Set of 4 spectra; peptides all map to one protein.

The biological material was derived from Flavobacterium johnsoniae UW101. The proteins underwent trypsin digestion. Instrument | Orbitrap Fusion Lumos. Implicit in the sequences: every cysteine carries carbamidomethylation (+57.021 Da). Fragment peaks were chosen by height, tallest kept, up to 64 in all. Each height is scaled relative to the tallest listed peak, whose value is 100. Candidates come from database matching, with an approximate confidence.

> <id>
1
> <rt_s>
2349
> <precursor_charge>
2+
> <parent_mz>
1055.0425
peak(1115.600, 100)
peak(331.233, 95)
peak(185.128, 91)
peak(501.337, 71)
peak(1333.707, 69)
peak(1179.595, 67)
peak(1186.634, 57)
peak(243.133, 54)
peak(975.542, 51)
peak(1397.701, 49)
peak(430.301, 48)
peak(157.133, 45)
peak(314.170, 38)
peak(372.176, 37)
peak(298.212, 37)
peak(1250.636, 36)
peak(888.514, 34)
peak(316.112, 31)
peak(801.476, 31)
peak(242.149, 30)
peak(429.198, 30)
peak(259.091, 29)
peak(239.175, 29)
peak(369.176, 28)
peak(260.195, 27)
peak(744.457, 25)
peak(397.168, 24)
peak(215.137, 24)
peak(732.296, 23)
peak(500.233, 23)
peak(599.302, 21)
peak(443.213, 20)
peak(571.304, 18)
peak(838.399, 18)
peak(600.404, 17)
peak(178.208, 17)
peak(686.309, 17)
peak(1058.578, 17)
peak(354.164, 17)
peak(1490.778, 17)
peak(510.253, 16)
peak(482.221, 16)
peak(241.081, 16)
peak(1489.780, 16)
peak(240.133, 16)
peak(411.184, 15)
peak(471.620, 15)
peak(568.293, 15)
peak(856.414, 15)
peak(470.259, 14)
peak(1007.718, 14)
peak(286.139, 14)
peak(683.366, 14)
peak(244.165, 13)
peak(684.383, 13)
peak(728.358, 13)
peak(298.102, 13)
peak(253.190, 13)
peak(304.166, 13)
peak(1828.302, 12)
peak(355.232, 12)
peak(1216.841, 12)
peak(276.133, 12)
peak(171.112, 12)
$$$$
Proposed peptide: LALEEGVFAGM[Oxidation]SSGGSVAVALK - secure
Peak annotations: 260.195 (y2) | 331.233 (y3) | 430.301 (y4) | 501.337 (y5) | 600.404 (y6) | 744.457 (y8) | 801.476 (y9) | 888.514 (y10) | 975.542 (y11) | 1179.595 (y13) | 1250.636 (y14) | 1397.701 (y15) | 185.128 (b2) | 298.212 (b3) | 1058.578 (y12-CH4SO) | 1115.600 (y13-CH4SO) | 1186.634 (y14-CH4SO) | 1333.707 (y15-CH4SO) | 157.133 (a2) | 242.149 (int. AVA) | 276.133 (int. FAG) | 286.139 (int. EGV) | 298.102 (int. EEG-H2O) | 304.166 (int. GVF) | 314.170 (int. ALE) | 316.112 (int. EEG) | 354.164 (int. LEE-H2O) | 355.232 (int. AVAL) | 372.176 (int. LEE) | 429.198 (int. LEEG) | 443.213 (int. ALEE)

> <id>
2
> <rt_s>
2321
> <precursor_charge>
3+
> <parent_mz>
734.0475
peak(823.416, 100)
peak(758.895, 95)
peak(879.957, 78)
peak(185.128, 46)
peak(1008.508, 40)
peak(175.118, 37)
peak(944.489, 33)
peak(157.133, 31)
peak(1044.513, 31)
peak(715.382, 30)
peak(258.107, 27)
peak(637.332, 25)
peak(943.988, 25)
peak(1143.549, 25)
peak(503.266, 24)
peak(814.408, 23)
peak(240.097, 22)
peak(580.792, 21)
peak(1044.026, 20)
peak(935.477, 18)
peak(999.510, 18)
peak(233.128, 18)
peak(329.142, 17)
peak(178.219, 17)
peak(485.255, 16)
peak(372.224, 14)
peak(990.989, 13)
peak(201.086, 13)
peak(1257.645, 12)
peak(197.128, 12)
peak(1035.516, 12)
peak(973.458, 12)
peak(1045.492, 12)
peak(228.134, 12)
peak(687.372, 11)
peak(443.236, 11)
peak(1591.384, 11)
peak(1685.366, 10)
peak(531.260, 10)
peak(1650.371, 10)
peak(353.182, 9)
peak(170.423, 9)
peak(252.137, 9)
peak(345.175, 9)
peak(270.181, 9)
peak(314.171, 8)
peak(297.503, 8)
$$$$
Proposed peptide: IAEQLESGVIVAVICDRGDR - secure
Peak annotations: 175.118 (y1) | 503.266 (y4) | 252.137 (y4^2) | 531.260 (y9^2) | 580.792 (y10^2) | 637.332 (y11^2) | 715.382 (y13^2) | 758.895 (y14^2) | 823.416 (y15^2) | 879.957 (y16^2) | 943.988 (y17^2) | 1008.508 (y18^2) | 1044.026 (y19^2) | 185.128 (b2) | 314.171 (b3) | 485.255 (y4-H2O) | 1143.549 (y10-NH3) | 814.408 (y15-H2O^2) | 935.477 (y17-NH3^2) | 999.510 (y18-H2O^2) | 1035.516 (y19-NH3^2) | 157.133 (a2) | 201.086 (int. AE) | 240.097 (int. EQ-H2O) | 258.107 (int. EQ) | 270.181 (int. GVI) | 329.142 (int. AEQ) | 944.489 (y17^2 M+1)

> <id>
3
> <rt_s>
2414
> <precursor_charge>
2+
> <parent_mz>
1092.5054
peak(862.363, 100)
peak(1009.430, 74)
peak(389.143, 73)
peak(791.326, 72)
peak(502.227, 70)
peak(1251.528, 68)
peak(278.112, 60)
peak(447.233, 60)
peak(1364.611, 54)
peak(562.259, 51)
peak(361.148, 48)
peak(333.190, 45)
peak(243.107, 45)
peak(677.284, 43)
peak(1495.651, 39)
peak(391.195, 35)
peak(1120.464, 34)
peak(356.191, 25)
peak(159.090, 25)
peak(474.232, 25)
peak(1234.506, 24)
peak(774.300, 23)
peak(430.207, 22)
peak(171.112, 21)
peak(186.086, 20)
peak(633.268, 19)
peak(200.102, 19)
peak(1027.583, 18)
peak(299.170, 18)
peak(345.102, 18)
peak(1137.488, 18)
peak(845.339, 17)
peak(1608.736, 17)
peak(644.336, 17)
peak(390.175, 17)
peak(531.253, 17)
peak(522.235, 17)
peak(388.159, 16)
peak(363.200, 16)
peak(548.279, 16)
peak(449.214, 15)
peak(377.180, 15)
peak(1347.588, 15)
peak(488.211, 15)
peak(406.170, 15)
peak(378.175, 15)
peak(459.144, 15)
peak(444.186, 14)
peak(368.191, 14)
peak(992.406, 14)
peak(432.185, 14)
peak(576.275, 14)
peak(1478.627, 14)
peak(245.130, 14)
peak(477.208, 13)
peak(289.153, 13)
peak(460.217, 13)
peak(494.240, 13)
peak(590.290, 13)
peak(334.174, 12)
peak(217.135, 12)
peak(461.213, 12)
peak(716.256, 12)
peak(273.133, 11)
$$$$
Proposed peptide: VAQGGYLMLNQFANDDNWK - secure
Peak annotations: 333.190 (y2) | 447.233 (y3) | 562.259 (y4) | 677.284 (y5) | 791.326 (y6) | 862.363 (y7) | 1009.430 (y8) | 1137.488 (y9) | 1251.528 (y10) | 1364.611 (y11) | 1495.651 (y12) | 1608.736 (y13) | 171.112 (b2) | 299.170 (b3) | 356.191 (b4) | 576.275 (b6) | 430.207 (y3-NH3) | 774.300 (y6-NH3) | 845.339 (y7-NH3) | 992.406 (y8-NH3) | 1120.464 (y9-NH3) | 1234.506 (y10-NH3) | 1347.588 (y11-NH3) | 1478.627 (y12-NH3) | 548.279 (a6) | 186.086 (int. QG) | 200.102 (int. AQ) | 217.135 (int. LM-CO) | 243.107 (int. NQ) | 245.130 (int. LM) | 278.112 (int. GGY) | 334.174 (int. GYL) | 345.102 (int. NDD) | 390.175 (int. NQF) | 391.195 (int. GGYL) | 406.170 (int. QGGY) | 459.144 (int. NDDN) | 461.213 (int. NQFA) | 159.090 (immonium W)

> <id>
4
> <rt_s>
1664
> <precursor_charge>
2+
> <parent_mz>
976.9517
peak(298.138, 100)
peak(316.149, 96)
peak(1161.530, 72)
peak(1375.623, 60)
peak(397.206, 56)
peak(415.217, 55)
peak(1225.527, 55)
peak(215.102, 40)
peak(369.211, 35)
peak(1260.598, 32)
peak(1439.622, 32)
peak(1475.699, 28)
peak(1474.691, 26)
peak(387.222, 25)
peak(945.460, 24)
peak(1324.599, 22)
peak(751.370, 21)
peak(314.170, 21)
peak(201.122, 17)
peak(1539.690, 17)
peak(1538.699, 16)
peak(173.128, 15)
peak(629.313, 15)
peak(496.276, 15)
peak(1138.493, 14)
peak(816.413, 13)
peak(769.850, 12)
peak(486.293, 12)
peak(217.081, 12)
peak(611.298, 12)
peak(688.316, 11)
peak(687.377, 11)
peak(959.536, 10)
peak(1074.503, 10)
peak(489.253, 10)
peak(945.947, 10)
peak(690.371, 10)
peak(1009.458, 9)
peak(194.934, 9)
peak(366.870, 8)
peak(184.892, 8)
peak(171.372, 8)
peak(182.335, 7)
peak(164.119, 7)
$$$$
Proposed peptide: VDTVVDVSEEEAREM[Oxidation]TK - secure
Peak annotations: 751.370 (y6) | 1009.458 (y8) | 1138.493 (y9) | 1225.527 (y10) | 1324.599 (y11) | 1439.622 (y12) | 1538.699 (y13) | 769.850 (y13^2) | 215.102 (b2) | 316.149 (b3) | 415.217 (b4) | 629.313 (b6) | 687.377 (y6-CH4SO) | 816.413 (y7-CH4SO) | 945.460 (y8-CH4SO) | 1074.503 (y9-CH4SO) | 1161.530 (y10-CH4SO) | 1260.598 (y11-CH4SO) | 1375.623 (y12-CH4SO) | 1474.691 (y13-CH4SO) | 298.138 (b3-H2O) | 397.206 (b4-H2O) | 496.276 (b5-H2O) | 611.298 (b6-H2O) | 387.222 (a4) | 173.128 (int. TV-CO) | 201.122 (int. TV) | 217.081 (int. DT) | 314.170 (int. VVD) | 1475.699 (y13-CH4SO M+1) | 1539.690 (y13 M+1)

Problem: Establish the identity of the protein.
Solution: Cysteine synthase (cysM, A5FGY3).

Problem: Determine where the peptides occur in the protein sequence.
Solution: VAQGGYLMLNQFANDDNWK (132-150), VDTVVDVSEEEAREMTK (228-244), LALEEGVFAGMSSGGSVAVALK (246-267), IAEQLESGVIVAVICDRGDR (268-287).

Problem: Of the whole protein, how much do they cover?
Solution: 26% (78 of 295 residues).